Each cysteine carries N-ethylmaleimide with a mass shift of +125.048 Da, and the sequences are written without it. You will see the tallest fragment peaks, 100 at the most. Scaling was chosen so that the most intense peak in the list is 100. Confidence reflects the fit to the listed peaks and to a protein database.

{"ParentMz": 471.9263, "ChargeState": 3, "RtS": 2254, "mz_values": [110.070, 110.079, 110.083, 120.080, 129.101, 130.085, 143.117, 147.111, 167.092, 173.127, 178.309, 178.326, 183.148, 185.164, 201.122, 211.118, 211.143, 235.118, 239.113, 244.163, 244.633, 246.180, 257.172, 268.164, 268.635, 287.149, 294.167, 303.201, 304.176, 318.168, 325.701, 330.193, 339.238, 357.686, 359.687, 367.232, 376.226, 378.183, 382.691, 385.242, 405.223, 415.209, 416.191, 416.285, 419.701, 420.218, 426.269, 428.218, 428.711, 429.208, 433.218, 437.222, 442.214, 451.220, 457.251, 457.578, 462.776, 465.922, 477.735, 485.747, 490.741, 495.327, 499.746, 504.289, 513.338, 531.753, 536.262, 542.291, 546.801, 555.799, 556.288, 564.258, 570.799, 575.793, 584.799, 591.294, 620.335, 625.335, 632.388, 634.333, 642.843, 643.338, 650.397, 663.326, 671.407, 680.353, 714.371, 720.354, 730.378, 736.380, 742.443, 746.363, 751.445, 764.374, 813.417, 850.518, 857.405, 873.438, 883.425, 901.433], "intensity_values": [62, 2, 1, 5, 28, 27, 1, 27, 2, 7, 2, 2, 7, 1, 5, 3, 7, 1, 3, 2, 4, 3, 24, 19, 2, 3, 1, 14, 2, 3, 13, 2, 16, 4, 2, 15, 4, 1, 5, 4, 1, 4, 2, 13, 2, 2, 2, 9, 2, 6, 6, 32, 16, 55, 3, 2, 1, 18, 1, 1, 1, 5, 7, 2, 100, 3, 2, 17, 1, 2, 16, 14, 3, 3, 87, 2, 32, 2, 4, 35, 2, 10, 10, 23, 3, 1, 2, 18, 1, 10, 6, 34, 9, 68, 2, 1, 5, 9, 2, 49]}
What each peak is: 147.111 [y1+], 246.180 [y2+], 303.201 [y3+], 416.285 [y4+], 513.338 [y5+], 257.172 [y5++], 650.397 [y6+], 325.701 [y6++], 751.445 [y7+], 376.226 [y7++], 850.518 [y8+], 555.799 [y10++], 304.176 [b2+], 433.218 [b3+], 564.258 [b4+], 663.326 [b5+], 764.374 [b6+], 382.691 [b6++], 901.433 [b7+], 451.220 [b7++], 499.746 [b8++], 556.288 [b9++], 584.799 [b10++], 634.333 [b11++], 129.101 [y1-H2O+], 130.085 [y1-NH3+], 546.801 [y10-H2O++], 287.149 [b2-NH3+], 415.209 [b3-H2O+], 416.191 [b3-NH3+], 746.363 [b6-H2O+], 883.425 [b7-H2O+], 442.214 [b7-H2O++], 490.741 [b8-H2O++], 575.793 [b10-H2O++], 405.223 [a3+], 536.262 [a4+], 736.380 [a6+], 873.438 [a7+], 465.922 [p-H2O+++], 173.127 [VT-CO internal], 183.148 [PL-CO internal], 201.122 [VT internal], 211.118 [TH-CO internal], 211.143 [PL internal], 235.118 [HP internal], 239.113 [TH internal], 268.164 [PLG internal], 367.232 [PLGV internal], 110.070 [Imm-H], 120.080 [Imm-F]
Suggested sequence: FREMVTHPLGVK, secure
Modifications: none
Elemental formula: C64H104N18O16S
Mass error: -2.0 ppm
Intensity explained: 79%

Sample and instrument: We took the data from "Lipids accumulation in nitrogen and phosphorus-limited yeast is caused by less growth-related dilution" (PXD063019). Species in the dataset: Yarrowia lipolytica and Rhodotorula toruloides. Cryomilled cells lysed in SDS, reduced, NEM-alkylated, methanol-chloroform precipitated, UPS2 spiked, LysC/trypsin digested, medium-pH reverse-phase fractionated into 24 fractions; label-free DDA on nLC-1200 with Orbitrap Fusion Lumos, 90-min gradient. Conditions of this sample: strain: IFO0880; material: cells; method: label-free data-dependent acquisition, Orbitrap Fusion Lumos. The proteins underwent trypsin digestion. Fragment ions were generated by HCD.